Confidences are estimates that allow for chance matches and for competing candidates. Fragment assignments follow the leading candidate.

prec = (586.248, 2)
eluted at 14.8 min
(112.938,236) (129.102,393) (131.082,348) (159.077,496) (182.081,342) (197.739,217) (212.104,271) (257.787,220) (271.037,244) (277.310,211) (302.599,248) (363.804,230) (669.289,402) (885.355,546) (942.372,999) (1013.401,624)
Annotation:
- 182.08: y1 +Y
- 669.29: y5
- 885.36: y7 +SE
- 942.37: y8 +G
- 1013.40: y9 +A
- 159.08: b2 +AS
- 212.10: b3-H2O
- 131.08: a2
What it could be: {"ASAGSESRDEY": 0.99}
Theoretical neutral mass: 1170.4789 Da; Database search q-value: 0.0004; From protein: Choline dehydrogenase, mitochondrial (CHDH, Q8NE62); Protein positions: 31-41

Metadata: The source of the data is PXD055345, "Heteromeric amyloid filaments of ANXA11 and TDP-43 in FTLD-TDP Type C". Sampled organism(s): Homo sapiens. Experimental condition: material: prefrontal cortex, sarkosyl-insoluble filament extract; clinical group: FTLD-TDP type C; extract: sarkosyl-insoluble, chymotrypsin digest; fraction: 5. The proteins had been digested by chymotrypsin. Acquisition: HCD on Q Exactive Plus.